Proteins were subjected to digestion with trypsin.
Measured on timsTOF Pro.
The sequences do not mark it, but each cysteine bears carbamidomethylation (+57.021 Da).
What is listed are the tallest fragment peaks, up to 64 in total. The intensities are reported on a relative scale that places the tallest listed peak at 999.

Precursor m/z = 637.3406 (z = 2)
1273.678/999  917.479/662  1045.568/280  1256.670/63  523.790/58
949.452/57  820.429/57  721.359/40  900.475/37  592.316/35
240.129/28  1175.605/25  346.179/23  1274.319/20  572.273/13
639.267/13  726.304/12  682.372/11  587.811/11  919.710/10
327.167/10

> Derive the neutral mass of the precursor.
1272.667 Da, the result of (m/z minus 1.00728) times 2.

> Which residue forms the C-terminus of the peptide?
That is arginine (R).

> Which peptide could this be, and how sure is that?
VEKPVEFVGNR, probability 99%

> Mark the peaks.
- 346.179: y3
- 592.316: y5
- 721.359: y6
- 820.429: y7
- 917.479: y8
- 1045.568: y9
- 587.811: y10^2
- 682.372: b6
- 1273.678: precursor

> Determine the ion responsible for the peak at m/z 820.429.
The annotation at m/z 820.429 is y7, which stands for the last 7 residues (VEFVGNR), charge 1+.